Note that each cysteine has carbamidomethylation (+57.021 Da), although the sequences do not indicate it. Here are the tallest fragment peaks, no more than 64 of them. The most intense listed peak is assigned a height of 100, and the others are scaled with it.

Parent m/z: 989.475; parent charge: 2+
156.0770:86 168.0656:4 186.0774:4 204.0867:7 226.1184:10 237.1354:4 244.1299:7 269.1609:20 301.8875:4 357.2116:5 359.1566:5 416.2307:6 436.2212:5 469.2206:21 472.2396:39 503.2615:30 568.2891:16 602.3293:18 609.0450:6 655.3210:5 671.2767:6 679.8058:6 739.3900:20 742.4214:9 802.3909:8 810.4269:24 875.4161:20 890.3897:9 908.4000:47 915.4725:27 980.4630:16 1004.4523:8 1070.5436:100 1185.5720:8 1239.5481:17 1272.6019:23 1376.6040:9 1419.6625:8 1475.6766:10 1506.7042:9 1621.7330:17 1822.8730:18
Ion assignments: 156.0770 = y1; 269.1609 = y2; 416.2307 = y3; 503.2615 = y4; 602.3293 = y5; 739.3900 = y6; 810.4269 = y7; 1070.5436 = y9; 1185.5720 = y10; 1272.6019 = y11; 1419.6625 = y12; 1506.7042 = y13; 1621.7330 = y14; 875.4161 = y15^2; 357.2116 = b3; 472.2396 = b4; 908.4000 = b8; 1239.5481 = b11; 1376.6040 = b12; 1475.6766 = b13; 1822.8730 = b16; 890.3897 = b8-H2O; 679.8058 = b12-H2O^2; 980.4630 = parent-H2O^2; 237.1354 = internal HV; 244.1299 = internal DK; 359.1566 = internal DKD; 469.2206 = internal PYAH; 568.2891 = internal PYAHV; 655.3210 = internal PYAHVS
Suggested sequence: LDKDSFSDPYAHVSFLH
Est. probability: 99%
Calculated mass: 1976.9268 Da
Backbone bonds with an ion: 14 of 16
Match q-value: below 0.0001
Protein: Myoferlin (Myof, Q69ZN7)
Precursor neutral mass: 1976.935 Da

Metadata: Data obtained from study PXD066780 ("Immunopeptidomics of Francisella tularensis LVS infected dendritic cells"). No protease step here; the peptides were measured undigested. Acquired on Q Exactive.